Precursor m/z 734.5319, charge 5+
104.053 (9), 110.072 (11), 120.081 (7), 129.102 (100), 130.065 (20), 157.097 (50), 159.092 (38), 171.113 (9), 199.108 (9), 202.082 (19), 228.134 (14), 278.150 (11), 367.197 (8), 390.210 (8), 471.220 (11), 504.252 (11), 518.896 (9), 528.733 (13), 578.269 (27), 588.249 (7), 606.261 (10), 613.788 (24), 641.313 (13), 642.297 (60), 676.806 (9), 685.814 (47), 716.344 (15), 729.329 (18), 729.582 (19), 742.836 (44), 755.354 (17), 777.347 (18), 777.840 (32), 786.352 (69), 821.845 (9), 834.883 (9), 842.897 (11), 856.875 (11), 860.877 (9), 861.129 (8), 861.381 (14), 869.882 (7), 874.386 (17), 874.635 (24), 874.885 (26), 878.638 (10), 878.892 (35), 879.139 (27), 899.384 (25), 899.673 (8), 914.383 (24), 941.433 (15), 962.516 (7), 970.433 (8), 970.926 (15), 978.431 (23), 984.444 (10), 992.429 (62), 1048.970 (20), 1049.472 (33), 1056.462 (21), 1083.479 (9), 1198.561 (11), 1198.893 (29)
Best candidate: GVAGGSSTWFHNHSNSGGGWLSNSGAVDWNHNGTGR as its M+1 isotope
Match confidence: 90%
Modifications: none | Share of listed intensity explained: 65% | Bonds covered: 17 of 35 | Protein match: Zinc finger protein 106 (ZNF106, Q9H2Y7) | Position in protein: 166-201 | Order not fixed by the main ion series: G1-V2, G4-H13, S14-G19, G33-R36
Labelled peaks:
390.210	y4
504.252	y5
641.313	y6
755.354	y7
941.433	y8
471.220	y8^2
1056.462	y9
528.733	y9^2
578.269	y10^2
613.788	y11^2
642.297	y12^2
685.814	y13^2
742.836	y14^2
786.352	y15^2
842.897	y16^2
777.347	y23^3
157.097	b2
228.134	b3
899.384	b19^2
992.429	b20^2
1048.970	b21^2
676.806	y13-18^2
777.840	y15-17^2
984.444	y19-17^2
1083.479	b22-18^2
129.102	a2
171.113	int VA
202.082	int SN
110.072	immonium H
120.081	immonium F
159.092	immonium W
1049.472	b21^2 M+1

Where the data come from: Species: Homo sapiens. Sample conditions: strain: U2OS; material: cells; extract: SUMO-modified peptides enriched; method: Q Exactive HF, fractionated; fraction: fraction 6. The digest was prepared with trypsin. MS/MS fragmentation: HCD.